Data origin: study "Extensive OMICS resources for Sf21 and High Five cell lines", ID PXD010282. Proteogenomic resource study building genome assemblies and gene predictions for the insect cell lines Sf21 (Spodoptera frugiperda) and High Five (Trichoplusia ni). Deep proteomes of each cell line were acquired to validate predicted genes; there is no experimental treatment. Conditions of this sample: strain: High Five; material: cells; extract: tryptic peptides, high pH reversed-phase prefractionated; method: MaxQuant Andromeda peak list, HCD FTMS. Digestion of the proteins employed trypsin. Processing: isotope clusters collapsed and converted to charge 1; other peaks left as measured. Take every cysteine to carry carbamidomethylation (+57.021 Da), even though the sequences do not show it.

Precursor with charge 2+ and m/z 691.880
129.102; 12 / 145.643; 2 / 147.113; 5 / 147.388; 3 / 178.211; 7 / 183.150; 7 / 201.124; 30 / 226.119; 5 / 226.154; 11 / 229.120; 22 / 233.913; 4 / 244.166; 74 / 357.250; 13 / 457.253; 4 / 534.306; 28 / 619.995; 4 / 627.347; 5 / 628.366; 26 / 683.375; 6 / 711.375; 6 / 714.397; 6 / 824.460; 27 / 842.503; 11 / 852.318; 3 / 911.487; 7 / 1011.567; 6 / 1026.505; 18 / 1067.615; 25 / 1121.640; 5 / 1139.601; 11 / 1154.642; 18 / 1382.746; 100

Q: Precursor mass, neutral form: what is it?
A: Computed: 1381.745 Da. Method: (m/z − 1.00728) × 2.

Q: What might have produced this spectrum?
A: DLSPQKIEDIPK, probability 99%

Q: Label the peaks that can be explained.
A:
1382.75  p
244.17  y(2)
201.12  a(2)
534.31  y(9) 2+
1067.62  y(9)
229.12  b(2)
1154.64  y(10)
1026.51  b(9)
357.25  y(3)
129.10  y(1)-H2O
1139.60  b(10)
842.50  y(7)
226.15  y(2)-H2O
911.49  b(8)
683.38  p-NH3 2+
714.40  y(6)
147.11  y(1)
226.12  int. PQ

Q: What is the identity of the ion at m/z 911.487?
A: The peak at m/z 911.487 belongs to b(8), i.e. the first 8 residues (DLSPQKIE), charge 1+.